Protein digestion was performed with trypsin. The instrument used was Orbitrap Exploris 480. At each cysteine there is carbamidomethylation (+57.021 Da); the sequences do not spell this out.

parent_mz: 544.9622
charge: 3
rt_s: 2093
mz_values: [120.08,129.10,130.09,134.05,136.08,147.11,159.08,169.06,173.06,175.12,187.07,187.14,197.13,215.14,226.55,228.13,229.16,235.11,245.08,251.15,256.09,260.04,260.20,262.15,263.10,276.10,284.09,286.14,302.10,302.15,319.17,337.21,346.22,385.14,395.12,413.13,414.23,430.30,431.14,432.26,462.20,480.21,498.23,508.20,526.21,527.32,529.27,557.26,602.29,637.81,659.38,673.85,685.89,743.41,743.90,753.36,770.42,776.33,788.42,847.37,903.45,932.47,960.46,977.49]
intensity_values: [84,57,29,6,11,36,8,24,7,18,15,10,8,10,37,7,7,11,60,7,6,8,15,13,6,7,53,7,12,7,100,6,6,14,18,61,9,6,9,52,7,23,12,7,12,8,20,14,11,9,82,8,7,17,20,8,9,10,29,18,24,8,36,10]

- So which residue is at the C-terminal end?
  Lysine [K].

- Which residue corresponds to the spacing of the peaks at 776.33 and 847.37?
  The residue mass of alanine (A) is 71.04, which matches the gap of 71.04.

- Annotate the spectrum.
  120.08 (imm(F)) | 129.10 (y1-H2O) | 130.09 (y1-NH3) | 147.11 (y1) | 235.11 (a2) | 260.20 (y2) | 263.10 (b2) | 286.14 (internal DAV) | 414.23 (internal KDAV) | 430.30 (y4) | 527.32 (y5-H2O) | 602.29 (b10²⁺) | 637.81 (b11²⁺) | 685.89 (y12²⁺) | 743.41 (y13²⁺) | 776.33 (b6) | 847.37 (b7) | 960.46 (b8)

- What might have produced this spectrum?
  FDQNRDAIKDAVIK, very strong, 99%
Probably mixed in: EGDEINLGSR (2+, m/z 545.26): 175.12 (y1) | 187.07 (b2) | 262.15 (y2) | 302.10 (b3) | 319.17 (y3) | 431.14 (b4) | 432.26 (y4) | 659.38 (y6) | 788.42 (y7) | 903.45 (y8)